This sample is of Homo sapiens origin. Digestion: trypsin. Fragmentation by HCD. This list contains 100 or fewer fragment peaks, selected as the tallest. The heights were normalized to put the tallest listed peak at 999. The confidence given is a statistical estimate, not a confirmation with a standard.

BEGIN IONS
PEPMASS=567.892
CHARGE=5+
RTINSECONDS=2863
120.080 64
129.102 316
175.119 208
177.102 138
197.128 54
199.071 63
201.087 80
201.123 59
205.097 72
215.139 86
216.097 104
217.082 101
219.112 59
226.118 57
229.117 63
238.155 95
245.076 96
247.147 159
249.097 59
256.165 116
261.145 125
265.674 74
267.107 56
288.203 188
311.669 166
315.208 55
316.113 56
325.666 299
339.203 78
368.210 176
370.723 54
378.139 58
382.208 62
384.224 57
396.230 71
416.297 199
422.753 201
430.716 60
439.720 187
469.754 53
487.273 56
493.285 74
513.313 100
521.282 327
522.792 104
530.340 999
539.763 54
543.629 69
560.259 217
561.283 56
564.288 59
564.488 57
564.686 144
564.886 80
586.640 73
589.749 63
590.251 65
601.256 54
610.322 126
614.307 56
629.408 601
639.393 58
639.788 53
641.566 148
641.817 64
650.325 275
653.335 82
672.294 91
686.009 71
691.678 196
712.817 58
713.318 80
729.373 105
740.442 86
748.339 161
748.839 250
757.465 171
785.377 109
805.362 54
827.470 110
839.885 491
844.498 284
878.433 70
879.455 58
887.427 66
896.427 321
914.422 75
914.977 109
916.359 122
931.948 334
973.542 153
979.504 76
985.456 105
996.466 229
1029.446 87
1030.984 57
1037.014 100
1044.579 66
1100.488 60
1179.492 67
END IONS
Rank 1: KLQHELEEAEERADIAESQVNKLR - 0.90
Modifications: none | Elemental formula: C119H199N37O43 | Theoretical neutral mass: 2834.4522 Da | Cleavages seen: 13 of 23
Peaks accounted for: 175.119 [y1], 265.674 [y4++], 288.203 [y2], 315.208 [y5++], 370.723 [y6-NH3++], 416.297 [y3], 422.753 [y7++], 487.273 [y8++], 513.313 [y4-NH3], 522.792 [y9++], 530.340 [y4], 543.629 [y14+++], 564.488 [p-NH3^5], 564.686 [p-NH3^5 M+1], 564.886 [p-NH3^5 M+2], 586.640 [y15+++], 610.322 [y16+++], 629.408 [y5], 653.335 [y17+++], 740.442 [y6-NH3], 757.465 [y6], 827.470 [y7-NH3], 844.498 [y7], 879.455 [y15++], 914.977 [y16++], 973.542 [y8], 979.504 [y17++], 1044.579 [y9]